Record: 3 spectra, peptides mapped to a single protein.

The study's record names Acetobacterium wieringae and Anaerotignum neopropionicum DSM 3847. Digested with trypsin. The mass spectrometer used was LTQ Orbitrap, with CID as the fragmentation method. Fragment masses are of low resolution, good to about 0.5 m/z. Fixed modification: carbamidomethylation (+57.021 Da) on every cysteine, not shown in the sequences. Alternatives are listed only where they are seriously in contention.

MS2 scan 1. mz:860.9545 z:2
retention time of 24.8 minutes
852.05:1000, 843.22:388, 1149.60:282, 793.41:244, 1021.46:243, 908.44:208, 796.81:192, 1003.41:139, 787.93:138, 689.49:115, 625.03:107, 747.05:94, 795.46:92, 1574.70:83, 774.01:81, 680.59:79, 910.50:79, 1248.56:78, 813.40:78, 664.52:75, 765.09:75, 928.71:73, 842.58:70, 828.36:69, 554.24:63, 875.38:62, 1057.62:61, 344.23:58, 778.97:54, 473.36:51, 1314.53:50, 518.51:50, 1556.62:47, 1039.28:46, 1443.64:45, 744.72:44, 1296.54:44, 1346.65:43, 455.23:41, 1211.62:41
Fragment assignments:
m/z 664.52: y5
m/z 793.41: y6 +E
m/z 908.44: y7 +D
m/z 1021.46: y8 +I
m/z 1149.60: y9 +K
m/z 1248.56: y10 +V
m/z 625.03: y10²⁺
m/z 689.49: y11²⁺ +E
m/z 747.05: y12²⁺ +D
m/z 796.81: y13²⁺ +V
m/z 344.23: b3 +EVD
m/z 473.36: b4 +E
m/z 813.40: b7 +VKI
m/z 1057.62: b9 +DE
m/z 1314.53: b11 +KE
m/z 1574.70: b13 +FI
m/z 1003.41: y8-H2O
m/z 680.59: y11-H2O²⁺
m/z 455.23: b4-H2O
m/z 554.24: b5-H2O
m/z 795.46: b7-H2O
m/z 910.50: b8-H2O
m/z 1039.28: b9-H2O
m/z 1296.54: b11-H2O
m/z 1443.64: b12-H2O
m/z 1556.62: b13-H2O
m/z 852.05: precursor-H2O²⁺
Top hit: EVDEVKIDEKEFIK (prob. 99%)

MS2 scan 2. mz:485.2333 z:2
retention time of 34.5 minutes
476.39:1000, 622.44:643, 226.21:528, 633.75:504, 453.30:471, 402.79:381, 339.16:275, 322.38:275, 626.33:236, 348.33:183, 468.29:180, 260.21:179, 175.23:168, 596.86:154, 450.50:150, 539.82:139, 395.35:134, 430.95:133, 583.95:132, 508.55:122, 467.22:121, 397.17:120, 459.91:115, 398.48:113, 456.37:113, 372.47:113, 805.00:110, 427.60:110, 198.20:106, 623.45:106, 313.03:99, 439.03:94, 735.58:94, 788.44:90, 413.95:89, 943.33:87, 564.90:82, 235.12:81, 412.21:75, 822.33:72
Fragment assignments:
m/z 175.23: y1 +R
m/z 322.38: y2 +F
m/z 508.55: y3 +W
m/z 622.44: y4 +N
m/z 735.58: y5 +L
m/z 412.21: y6²⁺ +S
m/z 235.12: b2 +M(ox)S
m/z 348.33: b3 +L
m/z 476.39: precursor-H2O²⁺
m/z 623.45: y4 iso1
Top hit: M(ox)SLNWFR (prob. 99%)

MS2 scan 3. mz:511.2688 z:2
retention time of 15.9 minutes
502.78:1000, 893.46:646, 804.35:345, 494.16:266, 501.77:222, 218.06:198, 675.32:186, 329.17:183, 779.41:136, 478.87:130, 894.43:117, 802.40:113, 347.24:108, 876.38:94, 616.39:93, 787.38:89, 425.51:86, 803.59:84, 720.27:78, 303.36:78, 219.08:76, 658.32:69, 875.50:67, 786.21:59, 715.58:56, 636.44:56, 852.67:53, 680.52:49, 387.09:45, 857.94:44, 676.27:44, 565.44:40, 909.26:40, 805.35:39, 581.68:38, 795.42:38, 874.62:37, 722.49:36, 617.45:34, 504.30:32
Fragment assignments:
m/z 218.06: y2 +AK
m/z 347.24: y3 +E
m/z 722.49: y6 +FLD
m/z 779.41: y7 +G
m/z 893.46: y8 +N
m/z 675.32: b6
m/z 804.35: b7 +E
m/z 329.17: y3-H2O
m/z 876.38: y8-NH3
m/z 658.32: b6-NH3
m/z 787.38: b7-NH3
m/z 676.27: b6 iso1
m/z 805.35: b7 iso1
m/z 894.43: y8 iso1
Top hit: KNGFLDEAK (prob. 99%)

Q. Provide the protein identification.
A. Iron-containing alcohol dehydrogenase (FXB42_01820, A0A5D0WWM4, Acetobacterium wieringae).

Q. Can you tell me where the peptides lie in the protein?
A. MSLNWFR (1-7), KNGFLDEAK (41-49), EVDEVKIDEKEFIK (329-342).

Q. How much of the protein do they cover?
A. 8%, that is 30 of 385 residues.